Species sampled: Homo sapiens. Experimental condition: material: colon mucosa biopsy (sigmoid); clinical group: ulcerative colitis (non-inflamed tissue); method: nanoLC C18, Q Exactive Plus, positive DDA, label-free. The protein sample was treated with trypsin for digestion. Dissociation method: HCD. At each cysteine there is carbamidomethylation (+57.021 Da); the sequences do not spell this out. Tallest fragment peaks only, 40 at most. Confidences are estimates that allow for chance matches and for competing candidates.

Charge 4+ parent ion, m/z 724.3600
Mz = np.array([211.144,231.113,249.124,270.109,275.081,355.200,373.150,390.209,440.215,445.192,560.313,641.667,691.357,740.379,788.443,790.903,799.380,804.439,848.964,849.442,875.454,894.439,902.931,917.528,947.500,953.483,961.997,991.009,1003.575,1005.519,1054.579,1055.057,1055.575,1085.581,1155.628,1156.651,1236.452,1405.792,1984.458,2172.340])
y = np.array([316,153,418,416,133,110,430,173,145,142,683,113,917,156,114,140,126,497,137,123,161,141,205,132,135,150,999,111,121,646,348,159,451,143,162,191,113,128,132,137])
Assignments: 390.209 y4+, 560.313 y6+ +GL, 691.357 y7+ +M, 804.439 y8+ +L, 917.528 y9+ +L, 1054.579 y10+ +H, 1155.628 y11+ +T, 1405.792 y13+ +HL, 848.964 y16++ +GYA, 961.997 y18++ +PE, 641.667 y18+++, 1005.519 y19++ +S, 1055.057 y20++ +V, 875.454 y25+++, 270.109 b3+ +GDP, 440.215 b5+ +LG, 953.483 y18-NH3++, 211.144 PL internal, 275.081 GGC internal, 1055.575 y10+ isotope
Call: GDPLGGCQVSPEGYAHLTHLLMGLASGR picked at isotope +1 - 90%
PTMs: only the fixed ones; Explained intensity: 67%; Backbone bonds with an ion: 14 of 27; Protein match: Protein deacetylase HDAC6 (HDAC6, Q9UBN7); Position in protein: 746-773; Organism: Homo sapiens; Observed mass: 2893.411 Da (M+1 peak)